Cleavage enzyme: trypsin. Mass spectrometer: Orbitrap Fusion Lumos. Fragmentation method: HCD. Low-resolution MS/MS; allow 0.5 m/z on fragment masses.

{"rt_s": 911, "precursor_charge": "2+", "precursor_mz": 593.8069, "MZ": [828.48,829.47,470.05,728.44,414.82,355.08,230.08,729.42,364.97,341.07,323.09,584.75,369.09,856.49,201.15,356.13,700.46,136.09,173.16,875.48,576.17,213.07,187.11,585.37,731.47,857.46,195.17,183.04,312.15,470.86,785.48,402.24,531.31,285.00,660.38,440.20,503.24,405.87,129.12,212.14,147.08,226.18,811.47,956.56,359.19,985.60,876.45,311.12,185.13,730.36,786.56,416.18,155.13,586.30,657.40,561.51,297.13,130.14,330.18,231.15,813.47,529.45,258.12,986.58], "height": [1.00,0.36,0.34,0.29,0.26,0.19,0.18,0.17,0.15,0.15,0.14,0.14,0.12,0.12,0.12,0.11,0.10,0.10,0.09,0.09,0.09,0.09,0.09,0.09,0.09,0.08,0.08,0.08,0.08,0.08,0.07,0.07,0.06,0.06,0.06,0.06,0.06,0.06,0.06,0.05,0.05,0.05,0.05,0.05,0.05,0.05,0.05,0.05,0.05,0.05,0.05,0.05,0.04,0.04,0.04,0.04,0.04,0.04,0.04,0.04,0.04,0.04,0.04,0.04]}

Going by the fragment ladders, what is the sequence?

The neutral mass calculated from the precursor m/z 593.8069 and charge 2+ is 1185.599 Da.

y ladder as read from the C-terminus, with water plus a proton (19.018) as the base:
y1 147.08: +128.06 = K/Q
y3 402.24: +255.16 = a mass that would fit R + V
y4 531.31: +129.07 = E
y5 660.38: +129.07 = E
y6 731.47: +71.09 = A
y7 828.48: +97.01 = P
y8 956.56: +128.08 = K/Q
Last y -> MH+ (whole peptide): 230.05 = a mass that would fit D + D, or E + T, or M + V

The b ladder begins at 1.007 (a proton) and is read from the N-terminus:
b? 359.19: +358.18 = an open gap
b? 785.48: +426.29 = an open gap
Subtracting water and the last b ion from MH+: 383.12 = an open gap

Partial sequence: {230.05}(K/Q)PAEE{255.16}(K/Q).

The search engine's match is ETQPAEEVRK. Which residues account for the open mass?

230.05: ET, 230.090 by calculation
255.16: VR, 255.170 by calculation
The peptide's calculated mass is 1185.599 Da.

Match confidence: 0.99
Peak annotations: 129.12 = y1-H2O, 147.08 = y1, 213.07 = b2-H2O, 341.07 = b3-H2O, 359.19 = b3, 402.24 = y3, 414.82 = y7^2, 470.05 = y8-H2O^2, 529.45 = y9^2, 531.31 = y4, 584.75 = precursor-H2O^2, 660.38 = y5, 731.47 = y6, 785.48 = b7, 786.56 = b7 iso1, 811.47 = y7-NH3, 828.48 = y7, 829.47 = y7 iso1, 856.49 = a8, 956.56 = y8